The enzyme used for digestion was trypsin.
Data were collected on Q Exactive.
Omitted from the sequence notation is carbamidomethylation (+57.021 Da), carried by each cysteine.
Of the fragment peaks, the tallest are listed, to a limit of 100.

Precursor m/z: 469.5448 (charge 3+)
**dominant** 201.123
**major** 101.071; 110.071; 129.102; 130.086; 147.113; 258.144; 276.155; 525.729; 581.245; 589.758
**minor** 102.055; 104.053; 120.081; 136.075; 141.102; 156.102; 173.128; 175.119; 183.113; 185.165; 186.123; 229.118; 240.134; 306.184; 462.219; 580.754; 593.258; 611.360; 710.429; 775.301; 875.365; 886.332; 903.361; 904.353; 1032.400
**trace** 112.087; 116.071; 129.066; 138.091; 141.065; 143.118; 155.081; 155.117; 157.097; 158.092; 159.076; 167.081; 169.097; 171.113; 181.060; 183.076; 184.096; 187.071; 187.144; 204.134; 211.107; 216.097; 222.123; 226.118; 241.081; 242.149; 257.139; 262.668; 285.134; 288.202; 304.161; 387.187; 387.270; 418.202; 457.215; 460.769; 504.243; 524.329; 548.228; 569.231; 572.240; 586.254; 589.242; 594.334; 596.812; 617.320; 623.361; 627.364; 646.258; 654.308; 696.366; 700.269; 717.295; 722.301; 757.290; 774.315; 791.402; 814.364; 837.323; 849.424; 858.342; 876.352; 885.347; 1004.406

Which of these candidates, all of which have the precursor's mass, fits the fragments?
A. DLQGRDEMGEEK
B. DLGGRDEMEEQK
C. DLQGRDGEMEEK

DLQGRDEMGEEK, labeled A.

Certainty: 99%
Assignments: immonium Q (101.07) | immonium E (102.06) | immonium M (104.05) | immonium R-NH3 (112.09) | y1-H2O (129.10) | y1-NH3 (130.09) | y1 (147.11) | GE-CO internal (159.08) | GE internal (187.07) | a2 (201.12) | b2-H2O (211.11) | b2 (229.12) | LQ internal (242.15) | y2-H2O (258.14) | y2 (276.16) | y3-H2O (387.19) | QGRD internal (457.22) | y4 (462.22) | y9 2+ (525.73) | y10-H2O 2+ (580.75) | y10-NH3 2+ (581.25) | y10 2+ (589.76) | y5 (593.26) | y6 (722.30) | b7 (814.36) | y7 (837.32)
Likely co-fragmented peptide: EVVSHVIR (2+, m/z 469.77): y1 (175.12) | y2 (288.20) | y3 (387.27) | y4 (524.33) | y5 (611.36) | y6 (710.43)